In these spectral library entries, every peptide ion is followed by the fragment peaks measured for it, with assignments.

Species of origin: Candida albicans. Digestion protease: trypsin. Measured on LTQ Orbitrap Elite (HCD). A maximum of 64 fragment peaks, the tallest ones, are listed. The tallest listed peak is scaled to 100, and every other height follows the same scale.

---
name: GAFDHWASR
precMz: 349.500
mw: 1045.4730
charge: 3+
MZ: [101.072,102.056,103.055,110.072,112.088,114.067,115.087,116.071,120.082,129.067,129.103,130.066,130.087,136.077,147.114,148.076,156.077,158.093,159.093,169.098,175.120,197.130,199.182,219.150,225.086,225.125,227.177,229.133,236.068,245.126,246.158,246.182,247.144,249.124,253.094,254.126,260.198,262.152,269.125,271.152,277.119,287.136,296.152,304.162,310.177,328.668,333.190,338.173,342.210,359.241,377.176,382.153,386.182,400.165,416.194,421.257,434.205,451.232,459.717,472.326,519.270,547.265,550.301,656.329]
h: [15,5,4,19,3,2,2,4,100,5,12,2,13,2,16,2,2,7,3,2,35,8,5,20,6,2,2,4,2,2,24,2,2,5,7,4,4,2,2,5,3,2,2,3,2,8,10,15,2,22,2,2,3,2,2,3,2,32,2,8,19,2,10,3]
ion: ["a2",null,null,"imm. H","imm. R-17",null,null,null,"imm. F","b2",null,null,null,null,null,null,null,"y1-17","imm. W",null,"y1",null,null,null,null,null,null,null,null,"y2-17",null,null,null,null,"DH internal",null,null,"y2",null,null,null,null,null,null,null,"y5^2","y3",null,null,null,"y6-18^2",null,"y6^2","FDH internal",null,null,null,null,"y7^2",null,"y4",null,null,"y5"]
Conf.: firm, 99%

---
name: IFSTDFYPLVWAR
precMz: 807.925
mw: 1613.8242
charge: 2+
MZ: [101.072,102.056,110.072,120.082,129.103,130.087,136.077,147.114,159.078,159.093,169.135,171.078,173.093,175.120,183.151,185.094,185.166,195.114,197.129,199.182,201.125,207.114,211.145,215.140,217.135,221.130,226.121,227.176,230.114,233.166,235.108,245.131,246.157,249.124,261.160,282.148,283.146,286.106,304.113,310.214,343.200,348.194,432.238,451.184,457.212,531.313,540.252,558.260,709.853,726.389,741.447,754.382,898.403,904.511,989.568,1046.608,1047.598,1051.580,1137.568,1159.665,1166.609,1267.656,1354.688,1388.804]
h: [6,6,12,100,19,7,20,14,5,6,6,6,4,21,7,5,5,4,6,14,4,5,8,8,9,14,6,7,9,54,10,8,5,5,29,8,6,6,6,6,6,5,13,6,13,5,6,11,12,8,60,13,4,26,5,11,7,24,6,5,15,12,32,5]
ion: [null,null,null,"imm. F",null,null,"imm. Y",null,null,"imm. W",null,null,null,"y1","PL-28 internal",null,null,null,null,null,null,"FS-28 internal","PL internal",null,null,null,null,null,null,"a2","FS internal",null,"y2",null,"b2",null,null,"STD-18 internal","STD internal","PLV internal",null,"b3","y3","FSTD internal",null,"y4",null,null,null,null,"y6",null,null,"y7",null,null,null,"y8",null,null,"y9","y10","y11",null]
Conf.: firm, 99%